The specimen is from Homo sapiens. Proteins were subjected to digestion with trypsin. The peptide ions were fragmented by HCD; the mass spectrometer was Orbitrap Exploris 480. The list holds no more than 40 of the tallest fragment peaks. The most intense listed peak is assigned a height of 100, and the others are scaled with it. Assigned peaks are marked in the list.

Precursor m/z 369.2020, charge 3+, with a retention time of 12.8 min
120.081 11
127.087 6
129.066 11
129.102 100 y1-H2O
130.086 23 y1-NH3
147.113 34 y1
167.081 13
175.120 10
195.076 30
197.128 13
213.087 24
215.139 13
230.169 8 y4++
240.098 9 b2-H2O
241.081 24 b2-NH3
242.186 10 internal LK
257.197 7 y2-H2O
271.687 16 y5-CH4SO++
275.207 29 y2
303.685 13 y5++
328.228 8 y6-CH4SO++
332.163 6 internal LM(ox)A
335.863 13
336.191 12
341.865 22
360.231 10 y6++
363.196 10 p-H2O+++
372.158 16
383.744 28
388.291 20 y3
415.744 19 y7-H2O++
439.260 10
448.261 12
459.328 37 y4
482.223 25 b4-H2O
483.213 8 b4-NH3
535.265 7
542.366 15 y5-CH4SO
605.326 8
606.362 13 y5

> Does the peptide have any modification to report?
Yes. Reportable: oxidation on M5.

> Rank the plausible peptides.
#1 QEELM(ox)ALKK, probability 0.99

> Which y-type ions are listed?
y1, y2, y3, y4, y5 and y6.

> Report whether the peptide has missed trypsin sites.
The chain stayed uncut after K8, which makes 1.

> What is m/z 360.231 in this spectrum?
The peak at m/z 360.231 is y6++: the last 6 residues (LMALKK), charge 2+.